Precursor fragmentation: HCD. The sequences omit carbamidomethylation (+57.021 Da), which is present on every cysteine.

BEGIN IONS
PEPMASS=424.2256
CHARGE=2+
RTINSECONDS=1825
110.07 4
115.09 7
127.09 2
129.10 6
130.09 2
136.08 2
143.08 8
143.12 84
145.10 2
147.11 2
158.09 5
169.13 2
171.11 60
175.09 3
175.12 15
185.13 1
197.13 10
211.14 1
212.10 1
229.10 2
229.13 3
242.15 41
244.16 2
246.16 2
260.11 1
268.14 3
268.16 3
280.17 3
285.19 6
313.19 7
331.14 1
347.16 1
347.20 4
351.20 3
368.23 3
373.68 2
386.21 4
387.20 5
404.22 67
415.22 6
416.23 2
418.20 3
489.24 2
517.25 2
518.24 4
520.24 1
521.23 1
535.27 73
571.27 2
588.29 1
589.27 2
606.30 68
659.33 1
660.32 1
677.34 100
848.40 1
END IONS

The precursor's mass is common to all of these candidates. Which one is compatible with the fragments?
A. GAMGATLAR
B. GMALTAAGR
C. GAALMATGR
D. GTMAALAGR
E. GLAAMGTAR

GLAAMGTAR, choice E. b and y ions that find a matching peak: 3 for A, 2 for B, 5 for C, 1 for D and 11 for E.

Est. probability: 0.99
Marked peaks:
677.34  y7
143.12  a2
535.27  y5
606.30  y6
404.22  y4
171.11  b2
242.15  b3
175.12  y1
143.08  int AA
115.09  int AA-CO
313.19  b4
415.22  p-H2O^2
285.19  a4
387.20  y4-NH3
158.09  y1-NH3
518.24  y5-NH3
347.20  y3
386.21  y4-H2O
229.13  y2-NH3
268.14  y5^2
589.27  y6-NH3
246.16  y2
517.25  y5-H2O
185.13  int LA
659.33  y7-H2O
331.14  int AAMG
260.11  int AMG
588.29  y6-H2O